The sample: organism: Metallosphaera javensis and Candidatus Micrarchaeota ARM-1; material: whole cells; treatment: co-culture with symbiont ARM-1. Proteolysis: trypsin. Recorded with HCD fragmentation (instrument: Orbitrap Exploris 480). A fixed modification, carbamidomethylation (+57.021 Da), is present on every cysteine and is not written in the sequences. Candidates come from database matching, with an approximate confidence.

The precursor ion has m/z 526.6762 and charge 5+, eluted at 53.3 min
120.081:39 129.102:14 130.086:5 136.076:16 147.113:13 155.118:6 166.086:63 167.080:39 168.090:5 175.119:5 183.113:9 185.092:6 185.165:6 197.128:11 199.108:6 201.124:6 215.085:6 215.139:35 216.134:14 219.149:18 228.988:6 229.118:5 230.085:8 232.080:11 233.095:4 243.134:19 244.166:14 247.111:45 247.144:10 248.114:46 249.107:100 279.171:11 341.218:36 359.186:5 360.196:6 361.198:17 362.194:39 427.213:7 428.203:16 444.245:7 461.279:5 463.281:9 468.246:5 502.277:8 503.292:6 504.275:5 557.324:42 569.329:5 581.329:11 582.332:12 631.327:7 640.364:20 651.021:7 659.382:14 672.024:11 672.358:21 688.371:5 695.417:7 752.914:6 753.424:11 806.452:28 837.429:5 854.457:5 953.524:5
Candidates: {"EMIELPM[Oxidation]KHPELFQHLGIEPPK": 0.65, "EM[Oxidation]IELPMKHPELFQHLGIEPPK": 0.20}
The doubt is over which residue is modified.
Measured neutral mass: 2628.345 Da
What each peak is for the leading candidate: 147.113 y1, 244.166 y2, 341.218 y3, 640.364 y6, 752.914 y13++, 502.277 y13+++, 672.024 y17+++, 129.102 y1-H2O, 130.086 y1-NH3, 233.095 a2, 120.081 immonium F, 672.358 y17+++ 13C